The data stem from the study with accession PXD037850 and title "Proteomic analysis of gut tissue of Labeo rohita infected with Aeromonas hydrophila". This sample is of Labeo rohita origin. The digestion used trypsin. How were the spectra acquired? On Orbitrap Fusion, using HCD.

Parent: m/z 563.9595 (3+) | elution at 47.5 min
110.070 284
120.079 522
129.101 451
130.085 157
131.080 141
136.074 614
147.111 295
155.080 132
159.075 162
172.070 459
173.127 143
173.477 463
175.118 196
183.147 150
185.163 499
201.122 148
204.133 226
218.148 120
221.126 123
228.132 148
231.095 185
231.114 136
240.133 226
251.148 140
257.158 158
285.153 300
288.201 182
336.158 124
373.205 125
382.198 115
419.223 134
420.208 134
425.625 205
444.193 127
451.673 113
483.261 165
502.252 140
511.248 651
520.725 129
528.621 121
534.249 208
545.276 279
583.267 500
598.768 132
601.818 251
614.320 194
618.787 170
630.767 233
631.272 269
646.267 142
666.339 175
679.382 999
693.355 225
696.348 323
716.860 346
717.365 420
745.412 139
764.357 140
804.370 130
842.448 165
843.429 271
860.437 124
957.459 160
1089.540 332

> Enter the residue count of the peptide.
Residues: 16.

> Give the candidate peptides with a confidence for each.
GTVTEISAADKAEELR
How sure: 0.99

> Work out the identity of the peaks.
{"131.080": "a2", "159.075": "b2", "175.118": "y1", "240.133": "b3-H2O", "288.201": "y2", "373.205": "y6++", "545.276": "y10++", "601.818": "y11++", "666.339": "y12++", "716.860": "y13++", "717.365": "y13++ M+1", "745.412": "y6", "860.437": "y7", "1089.540": "y10"}